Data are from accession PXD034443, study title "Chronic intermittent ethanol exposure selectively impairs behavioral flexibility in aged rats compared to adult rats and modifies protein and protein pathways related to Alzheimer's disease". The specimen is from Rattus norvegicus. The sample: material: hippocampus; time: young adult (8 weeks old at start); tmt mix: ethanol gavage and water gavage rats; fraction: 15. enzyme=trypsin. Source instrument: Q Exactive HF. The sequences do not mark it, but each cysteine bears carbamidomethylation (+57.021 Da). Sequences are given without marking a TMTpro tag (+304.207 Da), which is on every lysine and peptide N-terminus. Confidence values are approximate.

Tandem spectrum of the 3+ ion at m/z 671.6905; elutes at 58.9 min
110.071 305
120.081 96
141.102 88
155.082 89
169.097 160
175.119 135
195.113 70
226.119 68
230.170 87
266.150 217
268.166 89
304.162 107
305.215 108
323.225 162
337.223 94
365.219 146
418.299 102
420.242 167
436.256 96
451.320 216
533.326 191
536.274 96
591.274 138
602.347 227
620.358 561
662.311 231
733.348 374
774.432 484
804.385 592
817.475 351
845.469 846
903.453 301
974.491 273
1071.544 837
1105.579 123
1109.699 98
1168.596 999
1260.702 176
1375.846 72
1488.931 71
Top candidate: DLSPGAPPAVAAAASEER, 99%
PTMs: only the fixed ones
Chemical formula: C80[13C]7H142N22[15N]2O30
Precursor mass error: -0.1 ppm
Intensity explained: 83%
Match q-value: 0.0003
Protein's organism: Rattus norvegicus
Measured neutral mass: 2012.050 Da
Order not fixed by the main ion series: P4-G5, A14-E16
Explained peaks:
ion	m/z
y1	175.119
y2	304.162
y5	591.274
y6	662.311
y7	733.348
y8	804.385
y9	903.453
y10	974.491
y11	1071.544
y11^2+	536.274
y12	1168.596
b1	420.242
b2	533.326
b3	620.358
b5	774.432
b6	845.469
b3-18	602.347
a6	817.475
int(AP-28)	141.102
int(PG)	155.082
int(AP)	169.097
int(PP)	195.113
int(PGA)	226.119
int(APP)	266.150
int(PAV)	268.166
int(PPAV)	365.219
int(PPAVA)	436.256
whole tag	305.215